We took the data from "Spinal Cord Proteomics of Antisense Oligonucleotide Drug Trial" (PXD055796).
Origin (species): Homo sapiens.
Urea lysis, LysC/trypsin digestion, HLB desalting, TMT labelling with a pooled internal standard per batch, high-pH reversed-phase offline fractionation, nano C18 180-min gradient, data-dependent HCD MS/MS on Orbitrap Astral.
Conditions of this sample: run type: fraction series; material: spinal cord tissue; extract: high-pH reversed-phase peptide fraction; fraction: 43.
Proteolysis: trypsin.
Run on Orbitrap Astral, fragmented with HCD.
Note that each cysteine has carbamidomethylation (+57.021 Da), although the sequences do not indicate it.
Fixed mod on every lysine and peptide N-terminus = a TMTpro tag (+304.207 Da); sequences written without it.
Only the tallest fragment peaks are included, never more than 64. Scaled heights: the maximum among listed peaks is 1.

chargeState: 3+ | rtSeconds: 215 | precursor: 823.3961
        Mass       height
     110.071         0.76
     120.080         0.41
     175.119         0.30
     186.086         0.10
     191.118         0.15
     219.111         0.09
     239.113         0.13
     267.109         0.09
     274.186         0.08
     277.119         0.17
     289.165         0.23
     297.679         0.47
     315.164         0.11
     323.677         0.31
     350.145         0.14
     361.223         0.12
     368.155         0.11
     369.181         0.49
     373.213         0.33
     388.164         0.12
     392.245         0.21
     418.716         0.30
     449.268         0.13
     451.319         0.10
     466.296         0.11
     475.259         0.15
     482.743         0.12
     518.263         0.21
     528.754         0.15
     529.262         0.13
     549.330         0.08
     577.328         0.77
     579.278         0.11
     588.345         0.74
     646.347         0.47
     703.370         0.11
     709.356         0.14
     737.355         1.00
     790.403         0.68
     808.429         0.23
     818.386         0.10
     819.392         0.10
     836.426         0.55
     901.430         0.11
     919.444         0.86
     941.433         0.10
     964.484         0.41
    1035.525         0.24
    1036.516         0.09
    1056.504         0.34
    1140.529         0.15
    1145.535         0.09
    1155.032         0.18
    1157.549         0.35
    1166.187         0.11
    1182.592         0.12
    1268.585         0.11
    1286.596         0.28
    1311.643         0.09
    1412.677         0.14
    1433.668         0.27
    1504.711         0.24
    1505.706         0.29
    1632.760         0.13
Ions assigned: 175.119 [y1] | 274.186 [y2] | 361.223 [y3] | 475.259 [y4] | 588.345 [y5] | 703.370 [y6] | 790.403 [y7] | 919.444 [y8] | 1056.504 [y9] | 528.754 [y9++] | 1157.549 [y10] | 579.278 [y10++] | 1286.596 [y11] | 1433.668 [y12] | 1504.711 [y13] | 1632.760 [y14] | 392.245 [b1] | 449.268 [b2] | 577.328 [b3] | 737.355 [b4] | 836.426 [b5] | 964.484 [b6] | 1035.525 [b7] | 1182.592 [b8] | 1311.643 [b9] | 1412.677 [b10] | 901.430 [y8-H2O] | 1140.529 [y10-NH3] | 1268.585 [y11-H2O] | 819.392 [b5-NH3] | 549.330 [a3] | 709.356 [a4] | 808.429 [a5] | 186.086 [int. GQ] | 191.118 [int. AF-CO] | 219.111 [int. AF] | 239.113 [int. TH] | 267.109 [int. HE] | 277.119 [int. FE] | 315.164 [int. INS] | 350.145 [int. ETH-H2O] | 368.155 [int. ETH] | 388.164 [int. QCV] | 110.071 [immonium H] | 120.080 [immonium F] | 1505.706 [y13 iso1]
Top candidate: SGQCVQAFETHESDINSVR
Reliability: 99%
Mods: only the fixed ones | Monoisotopic mass: 2467.1722 Da | From protein: Guanine nucleotide-binding protein subunit beta-5 (GNB5, O14775) | Species: Homo sapiens | Precursor neutral mass: 2467.166 Da | Order taken from the database: none